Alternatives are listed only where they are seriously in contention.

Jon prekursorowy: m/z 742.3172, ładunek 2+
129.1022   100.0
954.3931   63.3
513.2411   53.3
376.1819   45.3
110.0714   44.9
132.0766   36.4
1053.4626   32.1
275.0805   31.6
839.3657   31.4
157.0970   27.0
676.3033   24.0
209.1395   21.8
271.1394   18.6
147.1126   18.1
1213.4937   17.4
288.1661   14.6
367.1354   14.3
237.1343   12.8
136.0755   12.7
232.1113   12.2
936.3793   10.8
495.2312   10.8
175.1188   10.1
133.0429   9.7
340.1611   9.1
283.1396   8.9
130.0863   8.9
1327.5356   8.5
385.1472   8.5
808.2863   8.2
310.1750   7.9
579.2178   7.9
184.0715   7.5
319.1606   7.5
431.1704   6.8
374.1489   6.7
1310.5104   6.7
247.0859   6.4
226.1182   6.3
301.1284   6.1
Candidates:
* GVNC(cam)VDYYHGGDK (firm)
Modifications: carbamidomethylation on C4
Molecular formula: C63H90N18O22S
Calculated mass: 1482.6198 Da
Observed mass: 1482.620 Da
Peak annotations:
129.10 a2
954.39 y8
513.24 y5
376.18 y4
110.07 H immonium
1053.46 y9
275.08 internal NC(cam)
839.37 y7
157.10 b2
676.30 y6
271.14 b3
147.11 y1
1213.49 y10
367.14 internal HGGD
136.08 Y immonium
936.38 y8-H2O
495.23 y5-H2O
133.04 C(cam) immonium
130.09 y1-NH3
1327.54 y11
579.22 internal DYYH
319.16 y3
431.17 b4
374.15 internal VNC(cam)
1310.51 y11-NH3
247.09 internal NC(cam)-CO
301.13 internal YH

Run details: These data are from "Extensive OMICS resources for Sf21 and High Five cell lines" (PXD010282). The study's record names Spodoptera frugiperda and Trichoplusia ni. Sample conditions: strain: Sf21; material: cells; extract: tryptic peptides, high pH reversed-phase prefractionated; method: MaxQuant Andromeda peak list, HCD FTMS. Digest: trypsin. The peak lists were processed by MaxQuant, which moves fragments of known charge to their 1+ m/z.